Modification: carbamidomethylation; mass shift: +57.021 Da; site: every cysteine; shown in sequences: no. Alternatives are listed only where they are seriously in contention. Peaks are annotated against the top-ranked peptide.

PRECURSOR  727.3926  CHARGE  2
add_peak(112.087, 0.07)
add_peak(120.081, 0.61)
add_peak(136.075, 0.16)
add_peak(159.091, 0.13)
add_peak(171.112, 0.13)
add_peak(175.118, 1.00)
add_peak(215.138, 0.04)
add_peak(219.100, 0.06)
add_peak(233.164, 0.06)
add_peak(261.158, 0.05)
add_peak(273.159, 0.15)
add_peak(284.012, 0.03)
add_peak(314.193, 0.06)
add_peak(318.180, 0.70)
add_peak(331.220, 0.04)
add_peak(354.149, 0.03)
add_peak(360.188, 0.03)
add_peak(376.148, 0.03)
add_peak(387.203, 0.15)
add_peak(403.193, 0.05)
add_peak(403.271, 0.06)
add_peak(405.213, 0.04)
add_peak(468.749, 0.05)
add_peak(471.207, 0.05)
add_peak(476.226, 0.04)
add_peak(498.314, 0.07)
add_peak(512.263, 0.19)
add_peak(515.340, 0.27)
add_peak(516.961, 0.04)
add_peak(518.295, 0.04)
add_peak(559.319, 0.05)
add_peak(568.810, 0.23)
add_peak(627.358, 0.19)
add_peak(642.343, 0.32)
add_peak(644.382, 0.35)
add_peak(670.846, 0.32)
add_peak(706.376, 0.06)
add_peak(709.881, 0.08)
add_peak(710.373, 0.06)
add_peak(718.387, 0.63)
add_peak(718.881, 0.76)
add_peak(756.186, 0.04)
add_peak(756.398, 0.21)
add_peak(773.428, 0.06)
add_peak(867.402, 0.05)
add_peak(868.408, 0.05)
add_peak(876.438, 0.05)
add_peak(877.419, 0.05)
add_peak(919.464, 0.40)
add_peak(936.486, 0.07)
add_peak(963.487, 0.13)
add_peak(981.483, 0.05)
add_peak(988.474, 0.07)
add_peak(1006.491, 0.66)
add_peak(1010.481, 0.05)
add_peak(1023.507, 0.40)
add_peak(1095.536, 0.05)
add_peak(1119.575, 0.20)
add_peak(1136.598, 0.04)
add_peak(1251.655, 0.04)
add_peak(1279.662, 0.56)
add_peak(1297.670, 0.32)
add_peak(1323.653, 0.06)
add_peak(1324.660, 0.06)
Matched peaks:
| m/z | ion |
|---|---|
| 112.087 | imm. R-NH3 |
| 120.081 | imm. F |
| 136.075 | imm. Y |
| 171.112 | b2 |
| 175.118 | y1 |
| 233.164 | int FL-CO |
| 261.158 | int FL |
| 314.193 | y2-NH3 |
| 318.180 | b3 |
| 331.220 | y2 |
| 405.213 | int GFLS |
| 468.749 | y7^2+ |
| 498.314 | y4-NH3 |
| 512.263 | y8^2+ |
| 515.340 | y4 |
| 518.295 | b5 |
| 568.810 | y9^2+ |
| 627.358 | y5-NH3 |
| 642.343 | y10^2+ |
| 644.382 | y5 |
| 670.846 | y11^2+ |
| 718.387 | parent-H2O^2+ |
| 718.881 | parent-NH3^2+ |
| 756.398 | y6-NH3 |
| 773.428 | y6 |
| 919.464 | y7-NH3 |
| 936.486 | y7 |
| 1006.491 | y8-NH3 |
| 1010.481 | b9 |
| 1023.507 | y8 |
| 1119.575 | y9-NH3 |
| 1136.598 | y9 |
| 1279.662 | b11 |
| 1323.653 | y11-NH3 |
| 1324.660 | y11-NH3 M+1 |
Peptide matches:
* IGFLSYEEALRR | secure
Mods: none | Calculated mass: 1452.7725 Da | Precursor error: -1.3 ppm | Intensity explained: 82% | Bond coverage: 11 of 11 | Species: Homo sapiens | Precursor neutral mass: 1452.771 Da

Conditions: In terms of species, the sample is from Homo sapiens. Digested with trypsin. These are HCD spectra.